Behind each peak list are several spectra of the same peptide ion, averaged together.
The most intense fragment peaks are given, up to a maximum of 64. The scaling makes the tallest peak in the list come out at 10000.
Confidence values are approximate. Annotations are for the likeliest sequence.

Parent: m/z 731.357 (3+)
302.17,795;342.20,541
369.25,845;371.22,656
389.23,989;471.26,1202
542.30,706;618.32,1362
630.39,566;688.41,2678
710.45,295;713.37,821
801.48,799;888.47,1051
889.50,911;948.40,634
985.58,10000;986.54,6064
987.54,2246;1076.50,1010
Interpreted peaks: 688.41 [y6]; 801.48 [y7 +L]; 888.47 [y8 +S]; 985.58 [y9 +P]; 302.17 [b3 +AET]; 948.40 [b10]; 1076.50 [b11 +Q]; 713.37 [y13-H2O^2+]; 630.39 [b7-H2O]; 389.23 [y3 or b4]; 986.54 [y9 isotope]
Proposed peptides:
#1 AETSSATTAQQMPSLAPMLEK, 0.90
Share of listed intensity explained: 74%; Bond coverage: 7 of 20; Protein match: Periplasmic serine endoprotease DegP (degP, P0C0V0); Protein's organism: Escherichia coli

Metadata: The sample comes from Escherichia coli. Acquired with HCD fragmentation. The fragment scans are low resolution (about ±0.5 m/z).